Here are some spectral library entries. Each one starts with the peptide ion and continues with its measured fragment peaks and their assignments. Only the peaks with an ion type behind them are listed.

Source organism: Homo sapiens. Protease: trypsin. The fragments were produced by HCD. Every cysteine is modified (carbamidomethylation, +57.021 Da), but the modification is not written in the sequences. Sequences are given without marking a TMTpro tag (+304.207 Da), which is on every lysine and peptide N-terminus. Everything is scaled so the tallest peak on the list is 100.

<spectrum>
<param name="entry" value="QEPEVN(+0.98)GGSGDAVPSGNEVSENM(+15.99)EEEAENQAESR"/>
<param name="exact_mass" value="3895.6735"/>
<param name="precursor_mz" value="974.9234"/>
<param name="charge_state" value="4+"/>
<mzs>562.32 788.41 887.48 1002.50 433.27 904.41 704.33 262.15 485.20 462.23 1203.58 833.37 1162.49 584.27 175.12 1033.45 356.15 317.11 227.10 1291.54 1059.52 244.09 590.29 305.22 145.06 1145.48 241.08 659.37 260.09 441.20 391.19 1116.55 534.32 760.42 331.12 259.09 859.49 1447.67 1144.49 1446.67</mzs>
<intensities>100 72 47 32 32 29 25 24 22 18 17 16 15 15 15 14 14 13 12 12 11 11 11 11 11 10 10 9 9 9 9 9 9 8 8 8 7 7 7 7</intensities>
<annotation>"b(2)" "b(4)" "b(5)" "b(6)" "b(1)" "y(8)" "y(6)" "y(2)" "internal PSGNE" "y(4)" "b(9)" "y(7)" "y(10)" "internal PSGNEV" "y(1)" "y(9)" "internal PSGN" "internal N(+0.98)GGS" "internal EP" "y(11)" "b(7)" "internal NE" "y(5)" "whole tag" "internal GS" "y(10)-NH3" "internal EE-H2O" "b(3)" "internal SGD" "internal PEVN(+0.98)" "y(3)" "b(8)" "a(2)" "a(4)" "internal SEN" "internal EE" "a(5)" "b(12) 13C" "y(10)-H2O" "b(12)"</annotation>
</spectrum>
ID confidence: near certain

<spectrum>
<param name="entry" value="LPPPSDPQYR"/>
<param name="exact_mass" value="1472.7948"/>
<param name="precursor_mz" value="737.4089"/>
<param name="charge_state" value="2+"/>
<mzs>563.29 418.30 1056.51 390.31 494.22 305.22 175.12 397.17 546.27 480.23 226.12 862.40 959.46 136.08 158.09 942.43 431.71 911.52 300.12 515.35 709.45 321.16 1039.49 195.11 338.18</mzs>
<intensities>100 42 28 20 17 17 11 6 6 6 6 5 5 3 3 3 3 2 2 2 2 2 2 2 2</intensities>
<annotation>"y(4)" "b(1)" "y(9)" "a(1)" "internal PPPSD" "whole tag" "y(1)" "internal PPSD" "y(4)-NH3" "y(8)++" "internal PQ" "y(7)" "y(8)" "imm Y" "y(1)-NH3" "y(8)-NH3" "y(7)++" "b(6)" "internal PSD" "b(2)" "b(4)" "y(2)-NH3" "y(9)-NH3" "internal PP" "y(2)"</annotation>
</spectrum>
ID confidence: near certain

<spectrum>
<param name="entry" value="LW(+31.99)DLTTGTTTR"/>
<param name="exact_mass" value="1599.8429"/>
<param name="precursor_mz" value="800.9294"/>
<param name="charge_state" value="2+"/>
<mzs>850.46 1166.53 175.12 751.40 965.49 305.22 418.30 1183.56 864.48 535.28 390.30 737.38 158.09 636.33 276.17 832.45 259.14 791.93 112.09 360.19 377.21 1066.58</mzs>
<intensities>100 65 52 43 27 23 20 15 14 13 12 11 11 10 9 8 8 7 6 6 6 6</intensities>
<annotation>"y(8)" "y(10)-NH3" "y(1)" "b(3)" "y(9)" "whole tag" "b(1)" "y(10)" "b(4)" "y(5)" "a(1)" "y(7)" "y(1)-NH3" "y(6)" "y(2)" "y(8)-H2O" "y(2)-NH3" "precursor-H2O++" "imm R-NH3" "y(3)-NH3" "y(3)" "b(6)"</annotation>
</spectrum>
ID confidence: very likely

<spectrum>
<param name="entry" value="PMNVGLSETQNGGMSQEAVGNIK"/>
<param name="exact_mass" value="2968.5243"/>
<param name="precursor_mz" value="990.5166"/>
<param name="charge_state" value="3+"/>
<mzs>735.47 451.32 916.52 746.42 803.44 647.35 834.54 564.40 905.57 1819.91 1132.60 1003.56 678.45 718.43 305.21 533.31 216.10 1233.65 888.53 1034.61 1361.70 1114.59 345.14 230.11 258.11 172.07 1249.72 1476.75 1475.75 229.09 985.55 416.18 329.15</mzs>
<intensities>100 81 56 53 48 44 31 29 26 24 22 21 19 18 17 17 15 14 12 11 10 9 8 8 7 7 6 6 6 5 5 5 4</intensities>
<annotation>"y(4)" "y(1)" "b(6)" "b(4)" "b(5)" "b(3)" "y(5)" "y(2)" "y(6)" "y(15)-H2O" "b(8)" "b(7)" "y(3)" "a(4)" "whole tag" "b(2)" "internal SQ" "b(9)" "a(6)" "y(7)" "b(10)" "b(8)-H2O" "internal SQE" "internal TQ" "internal QE" "internal NG" "y(9)" "b(11) 13C" "b(11)" "internal NGG" "b(7)-H2O" "internal SQEA" "internal QEA"</annotation>
</spectrum>
ID confidence: near certain